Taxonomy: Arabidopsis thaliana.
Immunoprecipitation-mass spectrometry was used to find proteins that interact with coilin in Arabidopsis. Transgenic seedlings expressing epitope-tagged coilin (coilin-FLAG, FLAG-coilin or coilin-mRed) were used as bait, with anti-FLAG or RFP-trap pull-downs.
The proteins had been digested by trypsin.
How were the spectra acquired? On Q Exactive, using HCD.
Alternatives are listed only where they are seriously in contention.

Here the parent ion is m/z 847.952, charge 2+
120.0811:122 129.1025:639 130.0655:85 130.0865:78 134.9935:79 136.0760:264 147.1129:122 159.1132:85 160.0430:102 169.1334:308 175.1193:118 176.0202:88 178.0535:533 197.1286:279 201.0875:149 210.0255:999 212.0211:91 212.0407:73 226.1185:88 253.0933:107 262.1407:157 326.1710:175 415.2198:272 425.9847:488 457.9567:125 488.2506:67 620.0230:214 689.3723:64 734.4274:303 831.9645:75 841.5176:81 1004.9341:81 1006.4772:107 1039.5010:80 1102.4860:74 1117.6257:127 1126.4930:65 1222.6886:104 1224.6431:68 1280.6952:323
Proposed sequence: KLTGKDVVFEYPVEA
Conf.: good, 90%
Order taken from the database: K1-V8, F9-E10, V13-A15
Fragment assignments:
120.0811	immonium F
136.0760	immonium Y
201.0875	y(2)-H2O
415.2198	y(4)
689.3723	b(12) 2+
841.5176	b(8)
1117.6257	b(10)
1280.6952	b(11)